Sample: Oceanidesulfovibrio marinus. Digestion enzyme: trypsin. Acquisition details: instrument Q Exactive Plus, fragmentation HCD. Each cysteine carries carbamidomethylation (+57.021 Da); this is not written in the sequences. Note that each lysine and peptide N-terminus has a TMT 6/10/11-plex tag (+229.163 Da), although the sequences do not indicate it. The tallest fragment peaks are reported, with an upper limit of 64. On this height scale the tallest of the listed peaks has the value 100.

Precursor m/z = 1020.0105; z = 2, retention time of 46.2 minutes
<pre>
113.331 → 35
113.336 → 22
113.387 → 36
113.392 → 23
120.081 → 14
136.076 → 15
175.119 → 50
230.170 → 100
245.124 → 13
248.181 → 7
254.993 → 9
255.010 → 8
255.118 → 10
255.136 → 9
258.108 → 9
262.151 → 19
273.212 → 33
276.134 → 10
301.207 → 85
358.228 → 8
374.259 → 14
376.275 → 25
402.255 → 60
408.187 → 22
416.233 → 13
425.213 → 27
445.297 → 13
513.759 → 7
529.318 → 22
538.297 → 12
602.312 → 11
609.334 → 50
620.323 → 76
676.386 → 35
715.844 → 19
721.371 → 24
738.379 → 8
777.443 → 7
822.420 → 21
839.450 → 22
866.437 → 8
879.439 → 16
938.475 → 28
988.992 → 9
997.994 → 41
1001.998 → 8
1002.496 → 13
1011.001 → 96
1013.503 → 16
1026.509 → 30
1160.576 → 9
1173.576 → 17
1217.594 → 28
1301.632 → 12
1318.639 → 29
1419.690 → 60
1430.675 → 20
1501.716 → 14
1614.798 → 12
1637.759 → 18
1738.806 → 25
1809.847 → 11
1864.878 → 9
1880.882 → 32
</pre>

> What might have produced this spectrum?
ATW[+31.9898]TTGFFQEAIYSR (high)

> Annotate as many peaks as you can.
120.08 [imm. F], 136.08 [imm. Y], 175.12 [y(1)], 230.17 [whole tag], 245.12 [y(2)-NH3], 258.11 [int. QE], 262.15 [y(2)], 273.21 [a(1)], 276.13 [int. FQ], 301.21 [b(1)], 374.26 [a(2)], 402.26 [b(2)], 408.19 [y(3)-NH3], 425.21 [y(3)], 538.30 [y(4)], 602.31 [b(3)-H2O], 609.33 [y(5)], 620.32 [b(3)], 721.37 [b(4)], 738.38 [y(6)], 822.42 [b(5)], 866.44 [y(7)], 879.44 [b(6)], 1011.00 [prec-H2O^2+], 1013.50 [y(8)], 1026.51 [b(7)], 1160.58 [y(9)], 1173.58 [b(8)], 1217.59 [y(10)], 1301.63 [b(9)], 1318.64 [y(11)], 1419.69 [y(12)], 1430.68 [b(10)], 1501.72 [b(11)], 1614.80 [b(12)], 1637.76 [y(13)], 1738.81 [y(14)], 1864.88 [b(14)]

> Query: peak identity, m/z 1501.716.
It is b(11) at m/z 1501.716: the first 11 residues (ATWTTGFFQEA), charge 1+.